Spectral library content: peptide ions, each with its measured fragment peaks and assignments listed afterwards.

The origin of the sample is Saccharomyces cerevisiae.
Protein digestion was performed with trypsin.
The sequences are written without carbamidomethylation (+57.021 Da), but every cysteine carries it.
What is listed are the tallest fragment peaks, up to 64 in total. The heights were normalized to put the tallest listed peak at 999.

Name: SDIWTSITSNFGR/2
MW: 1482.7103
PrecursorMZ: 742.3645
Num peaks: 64
129.101 14
130.065 51
141.102 28
154.308 12
158.092 24 y1-NH3
159.091 303 W immonium
175.119 110 y1
185.128 14
203.066 63 b2
213.086 13
228.134 14
232.140 41 y2
270.147 21
272.177 18 int(IW-CO)
284.161 15
300.172 35 int(IW)
310.143 19
316.150 89 b3
328.150 40
331.143 14
340.188 32
342.128 48
357.155 26
371.179 16
379.209 30 y3
384.259 15
401.284 42
402.234 19
402.292 24
416.282 19
441.234 55
455.210 21
459.201 19
474.237 27 a4
482.743 21 y9-H2O++
493.250 27 y4
502.228 60 b4
540.301 36
580.285 112 y5
603.281 27 b5
627.383 999
628.270 20
664.304 21 y6-NH3
672.299 20 b6-H2O
681.332 290 y6
707.396 29
724.382 17
725.393 40
726.379 24
794.415 149 y7
881.447 400 y8
891.484 20
894.703 17
938.478 29
939.456 19
947.482 21
964.488 31 y9-H2O
966.463 20
982.495 421 y9
992.482 25
1142.679 26
1152.548 18
1168.576 157 y10
1169.575 196 y10 M+1
Reliability: 99%

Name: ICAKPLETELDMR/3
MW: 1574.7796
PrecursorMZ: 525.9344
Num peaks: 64
133.043 55 C(cam) immonium
136.075 64
147.113 58
157.133 52
175.118 129 y1
183.149 89 int(PL-CO)
185.165 116
197.127 47
200.140 110 int(AK)
201.123 40
204.080 172 int(CA-CO)
211.144 68 int(PL)
213.159 66
215.137 46
217.120 40
232.074 218 int(CA)
238.940 46
246.126 51 a2
249.122 64
251.151 42
254.149 65
274.122 148 b2
306.159 917 y2
328.198 41
340.187 80 int(PLE)
345.160 52 b3
360.171 80 int(CAK)
421.188 116 y3
441.235 57 int(PLET)
509.245 51
510.272 113
514.805 65
534.270 280 y4
552.280 121
552.775 64
570.841 50
571.340 75
616.323 79 y10++
623.363 75
663.312 202 y5
665.323 62
678.909 43
679.376 42
699.333 65
704.430 50
723.336 43 y12-NH3++
731.855 219 y12++
746.360 65
764.361 390 y6
780.369 54
798.393 62
805.408 57
806.442 55
809.477 89
812.436 66 b7
839.429 202
875.395 68 y7-H2O
893.403 205 y7
940.580 60
1006.478 124 y8
1007.494 76
1034.175 46
1085.532 146 y9-H2O
1103.539 999 y9
Reliability: 99%

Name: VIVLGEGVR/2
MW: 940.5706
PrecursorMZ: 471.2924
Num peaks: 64
101.071 24
110.071 23
115.087 24
120.081 232
128.107 17
129.066 13
129.102 74 int(GV-CO)
130.086 28
136.076 61
147.113 25
157.097 14 int(GV)
158.092 18 y1-NH3
173.128 15
175.119 89 y1
183.113 14
185.165 779 a2
199.105 14
200.139 15
201.124 21
204.135 29
212.103 16
213.160 539 b2
215.139 30
226.083 16 int(GEG-H2O)
231.379 15
244.092 39 int(GEG)
257.160 17 y2-NH3
260.196 20
267.149 85
267.206 17
270.147 14
283.143 19
311.169 16
312.228 107 b3
314.182 34 y3-NH3
319.162 41
331.209 111 y3
339.166 16
406.722 18
428.810 14
429.211 26
430.193 42
446.900 14
453.220 19
454.206 24
458.297 27
460.251 26 y4
473.282 44
500.248 30 y5-NH3
517.273 491 y5
540.347 14
586.371 23
613.331 24 y6-NH3
615.308 34
630.356 511 y6
630.475 25
647.335 55
711.420 18 y7-H2O
712.407 25
729.424 999 y7
794.405 26
842.505 76 y8
859.485 30
871.432 15
Reliability: 99%

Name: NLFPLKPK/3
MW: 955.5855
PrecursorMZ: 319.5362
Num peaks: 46
110.070 46
113.107 123
115.985 41
116.071 97
119.931 43
120.072 72
120.080 999 F immonium
126.092 45
129.102 886 y1-H2O
130.065 188
130.086 84 y1-NH3
130.810 46
141.102 269
147.113 162 y1
155.118 69
158.093 126
166.086 166
175.119 332
183.112 100
183.149 306 int(PL-CO)
200.139 134 a2
209.129 73
211.144 184 int(PL)
216.138 69
226.154 370 y2-H2O
227.138 85 y2-NH3
233.165 91
244.165 979 y2
245.127 69 int(FP)
250.987 75
254.328 57
271.144 293
282.697 300
291.702 624 y5++
313.154 254
339.237 132 int(PLK)
341.150 305
349.646 81
365.236 126 y6++
372.262 204 y3
485.346 282 y4
521.943 83
542.754 67
582.395 159 y5
601.178 82
784.630 76
Reliability: 99%